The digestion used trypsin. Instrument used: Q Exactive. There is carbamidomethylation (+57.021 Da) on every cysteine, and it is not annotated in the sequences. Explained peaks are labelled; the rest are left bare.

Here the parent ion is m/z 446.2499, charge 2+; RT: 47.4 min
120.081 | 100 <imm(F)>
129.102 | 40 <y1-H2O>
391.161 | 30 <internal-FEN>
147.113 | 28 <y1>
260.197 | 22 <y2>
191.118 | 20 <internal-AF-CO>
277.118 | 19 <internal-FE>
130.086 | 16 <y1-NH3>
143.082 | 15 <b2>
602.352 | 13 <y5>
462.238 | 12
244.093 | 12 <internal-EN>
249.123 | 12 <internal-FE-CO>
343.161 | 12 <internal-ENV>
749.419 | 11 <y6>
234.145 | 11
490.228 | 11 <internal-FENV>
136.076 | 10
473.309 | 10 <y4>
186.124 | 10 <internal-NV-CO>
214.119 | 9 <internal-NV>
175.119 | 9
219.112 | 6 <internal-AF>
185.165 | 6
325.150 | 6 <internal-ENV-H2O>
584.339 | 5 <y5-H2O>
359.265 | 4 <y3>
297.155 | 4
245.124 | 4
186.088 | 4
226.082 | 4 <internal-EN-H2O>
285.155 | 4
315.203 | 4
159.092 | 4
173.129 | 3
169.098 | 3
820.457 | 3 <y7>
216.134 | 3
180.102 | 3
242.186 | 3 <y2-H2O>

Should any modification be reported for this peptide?
The answer is no.

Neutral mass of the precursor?
By the relation M = (m/z − 1.00728) × 2, M is 890.485 Da.

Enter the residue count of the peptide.
Peptide length = 8 residues.

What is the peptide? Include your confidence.
  AAFENVIK (very strong, 99%)

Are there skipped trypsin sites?
Missed cleavages: none.

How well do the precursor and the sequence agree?
The calculated value is m/z 446.2504, and the resulting error is -1.0 ppm.

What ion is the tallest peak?
The signal at m/z 120.081 is annotated imm(F): the immonium ion of phenylalanine.

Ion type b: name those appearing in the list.
b2.